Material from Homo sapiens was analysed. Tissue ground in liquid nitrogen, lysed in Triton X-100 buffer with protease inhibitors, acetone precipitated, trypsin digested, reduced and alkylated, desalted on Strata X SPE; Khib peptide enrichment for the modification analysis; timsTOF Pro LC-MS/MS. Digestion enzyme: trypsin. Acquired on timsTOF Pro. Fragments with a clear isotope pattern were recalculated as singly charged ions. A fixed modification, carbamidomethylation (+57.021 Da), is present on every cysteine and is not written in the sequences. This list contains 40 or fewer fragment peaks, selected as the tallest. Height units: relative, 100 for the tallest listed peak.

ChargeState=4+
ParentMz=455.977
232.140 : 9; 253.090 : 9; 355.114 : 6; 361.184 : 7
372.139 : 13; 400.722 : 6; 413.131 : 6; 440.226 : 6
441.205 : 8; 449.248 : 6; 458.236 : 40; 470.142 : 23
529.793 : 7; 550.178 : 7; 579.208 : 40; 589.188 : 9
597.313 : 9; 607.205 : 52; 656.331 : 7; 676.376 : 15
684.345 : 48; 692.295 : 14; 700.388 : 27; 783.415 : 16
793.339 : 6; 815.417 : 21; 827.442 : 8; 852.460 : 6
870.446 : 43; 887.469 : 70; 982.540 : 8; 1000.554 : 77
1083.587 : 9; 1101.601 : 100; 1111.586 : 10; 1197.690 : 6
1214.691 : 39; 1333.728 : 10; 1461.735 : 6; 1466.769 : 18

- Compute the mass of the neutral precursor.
  Subtract 1.00728 from the m/z and multiply the result by 4: 1819.879 Da.

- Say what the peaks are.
  232.140 is y2, 361.184 is y3, 400.722 is y7++, 440.226 is y4-H2O, 441.205 is y4-NH3, 458.236 is y4, 470.142 is b4, 550.178 is CHDH internal, 579.208 is a5, 589.188 is b5-H2O, 597.313 is y5-NH3, 607.205 is b5, 676.376 is y12++, 684.345 is y6-NH3, 783.415 is y7-NH3, 870.446 is y8-NH3, 887.469 is y8, 982.540 is y9-H2O, 1000.554 is y9, 1083.587 is y10-H2O, 1101.601 is y10, 1214.691 is y11, 1333.728 is y12-H2O, 1466.769 is y13

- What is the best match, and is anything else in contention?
  GCHDHLTLSVSRPEGR
Probability: 0.99

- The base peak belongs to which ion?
  Peak at m/z 1101.601, assigned y10: the last 10 residues (TLSVSRPEGR), charge 1+.

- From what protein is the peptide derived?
  PDZ and LIM domain protein 4 (PDLIM4, P50479), residues 71 to 86.

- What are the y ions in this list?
  y2, y3, y4, y7, y8, y9, y10, y11, y12 and y13.

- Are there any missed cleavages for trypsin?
  None were missed.